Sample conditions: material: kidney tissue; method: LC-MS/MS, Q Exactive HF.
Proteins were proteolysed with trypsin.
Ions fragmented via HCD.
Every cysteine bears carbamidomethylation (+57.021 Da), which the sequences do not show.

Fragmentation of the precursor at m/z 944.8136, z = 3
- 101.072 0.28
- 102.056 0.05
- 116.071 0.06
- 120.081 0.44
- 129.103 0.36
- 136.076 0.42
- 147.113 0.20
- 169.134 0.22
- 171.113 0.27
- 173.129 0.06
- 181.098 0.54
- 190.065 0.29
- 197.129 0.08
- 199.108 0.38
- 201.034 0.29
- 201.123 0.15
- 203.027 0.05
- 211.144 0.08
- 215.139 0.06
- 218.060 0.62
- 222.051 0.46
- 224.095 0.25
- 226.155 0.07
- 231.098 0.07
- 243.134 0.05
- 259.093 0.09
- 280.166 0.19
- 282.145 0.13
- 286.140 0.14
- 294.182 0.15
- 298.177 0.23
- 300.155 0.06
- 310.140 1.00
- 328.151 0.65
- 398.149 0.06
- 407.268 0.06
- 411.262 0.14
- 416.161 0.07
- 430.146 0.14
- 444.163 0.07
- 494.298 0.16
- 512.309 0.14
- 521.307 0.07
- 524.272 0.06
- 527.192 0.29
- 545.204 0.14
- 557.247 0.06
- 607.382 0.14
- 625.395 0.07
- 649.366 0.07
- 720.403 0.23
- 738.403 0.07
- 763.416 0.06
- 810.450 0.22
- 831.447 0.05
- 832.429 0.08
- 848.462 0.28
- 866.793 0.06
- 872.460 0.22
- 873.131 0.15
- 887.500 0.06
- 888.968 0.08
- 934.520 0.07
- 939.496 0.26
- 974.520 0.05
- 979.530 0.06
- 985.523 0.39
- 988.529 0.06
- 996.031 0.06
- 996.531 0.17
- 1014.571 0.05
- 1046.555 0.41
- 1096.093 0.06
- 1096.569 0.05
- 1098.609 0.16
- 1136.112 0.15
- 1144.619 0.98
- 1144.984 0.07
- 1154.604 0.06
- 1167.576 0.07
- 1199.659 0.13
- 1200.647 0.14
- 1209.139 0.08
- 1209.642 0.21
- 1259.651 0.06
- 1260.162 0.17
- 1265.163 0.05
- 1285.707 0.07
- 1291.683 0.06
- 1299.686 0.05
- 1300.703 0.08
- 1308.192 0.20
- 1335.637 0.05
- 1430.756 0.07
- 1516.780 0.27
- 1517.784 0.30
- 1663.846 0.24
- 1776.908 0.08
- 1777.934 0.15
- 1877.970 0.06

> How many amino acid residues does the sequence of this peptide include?
Residue count: 25.

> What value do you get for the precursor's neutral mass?
It is 2831.419 Da, since (m/z − 1.00728) × 3 gives that value.

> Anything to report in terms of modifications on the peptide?
No.

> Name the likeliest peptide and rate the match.
1. GCPTEPVTLTLFSETTLHQAQNLFK (very high, 99%)

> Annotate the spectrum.
- y1, 147.113
- y2, 294.182
- y3, 407.268
- y4, 521.307
- y5, 649.366
- y6, 720.403
- y7, 848.462
- y8, 985.523
- y9, 1098.609
- y10, 1199.659
- y11, 1300.703
- y13, 1516.780
- y14, 1663.846
- y14 2+, 832.429
- y15, 1776.908
- y15 2+, 888.968
- y16, 1877.970
- y16 2+, 939.496
- y17 2+, 996.031
- y18 2+, 1046.555
- y19 2+, 1096.093
- y20 2+, 1144.619
- y21 2+, 1209.139
- y22 2+, 1259.651
- y23 2+, 1308.192
- y23 3+, 872.460
- b2, 218.060
- b4, 416.161
- b5, 545.204
- y1-H2O, 129.103
- y7-NH3, 831.447
- y20-NH3 2+, 1136.112
- y23-NH3 2+, 1299.686
- b4-H2O, 398.149
- b5-H2O, 527.192
- a2, 190.065
- internal PV-CO, 169.134
- internal PT-CO, 171.113
- internal VT-CO, 173.129
- internal PT-H2O, 181.098
- internal PV, 197.129
- internal PT, 199.108
- internal VT, 201.123
- internal TL, 215.139
- internal TE, 231.098
- internal PVT-H2O, 280.166
- internal PVT, 298.177
- internal PTE-H2O, 310.140
- internal PTE, 328.151
- internal PVTL, 411.262
- internal PVTLT, 512.309
- internal PTEPV, 524.272
- internal PVTLTL, 625.395
- Q immonium, 101.072
- E immonium, 102.056
- F immonium, 120.081
- y21 2+ iso1, 1209.642
- y22 2+ iso1, 1260.162
- y13 iso1, 1517.784